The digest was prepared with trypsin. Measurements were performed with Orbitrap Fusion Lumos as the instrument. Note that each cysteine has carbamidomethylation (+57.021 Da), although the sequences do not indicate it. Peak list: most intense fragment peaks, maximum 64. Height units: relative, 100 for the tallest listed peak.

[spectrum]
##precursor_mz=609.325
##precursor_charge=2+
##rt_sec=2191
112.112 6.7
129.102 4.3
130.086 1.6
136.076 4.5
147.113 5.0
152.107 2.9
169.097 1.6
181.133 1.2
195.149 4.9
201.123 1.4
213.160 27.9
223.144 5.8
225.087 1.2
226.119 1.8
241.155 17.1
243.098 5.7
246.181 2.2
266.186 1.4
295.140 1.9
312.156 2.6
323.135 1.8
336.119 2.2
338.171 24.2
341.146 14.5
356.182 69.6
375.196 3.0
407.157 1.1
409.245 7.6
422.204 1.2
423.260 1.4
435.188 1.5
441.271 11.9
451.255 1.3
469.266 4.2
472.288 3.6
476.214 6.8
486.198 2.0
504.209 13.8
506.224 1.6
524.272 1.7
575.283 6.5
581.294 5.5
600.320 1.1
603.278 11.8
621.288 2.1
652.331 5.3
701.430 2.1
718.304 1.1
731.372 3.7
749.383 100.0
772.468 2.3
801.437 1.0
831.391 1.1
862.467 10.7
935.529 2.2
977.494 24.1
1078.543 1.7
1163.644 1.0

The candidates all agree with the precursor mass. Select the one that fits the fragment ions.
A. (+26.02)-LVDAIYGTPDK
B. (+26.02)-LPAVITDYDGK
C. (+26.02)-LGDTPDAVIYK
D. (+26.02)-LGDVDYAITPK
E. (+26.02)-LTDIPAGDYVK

Answer: E
Matched b and y ions: 2 for A, 2 for B, 4 for C, 3 for D and 14 for E.

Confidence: 0.85
Assigned peaks: y7 at 749.383, b3 at 356.182, a2 at 213.160, b3-H2O at 338.171, y9 at 977.494, b2 at 241.155, internal-PAGD at 341.146, internal-PAGDY at 504.209, a4 at 441.271, internal-PAGDYV at 603.278, y8 at 862.467, y3 at 409.245, a1 at 112.112, b2-H2O at 223.144, y5 at 581.294, y6 at 652.331, y1 at 147.113, immonium Y at 136.076, y1-H2O at 129.102, b4 at 469.266, y7-H2O at 731.372, y7++ at 375.196, y2 at 246.181, internal-GDY at 336.119, internal-PAG at 226.119, y4 at 524.272, y10 at 1078.543, internal-PA at 169.097, y1-NH3 at 130.086, internal-GDYV at 435.188, b4-H2O at 451.255, internal-AGDY at 407.157, precursor-H2O++ at 600.320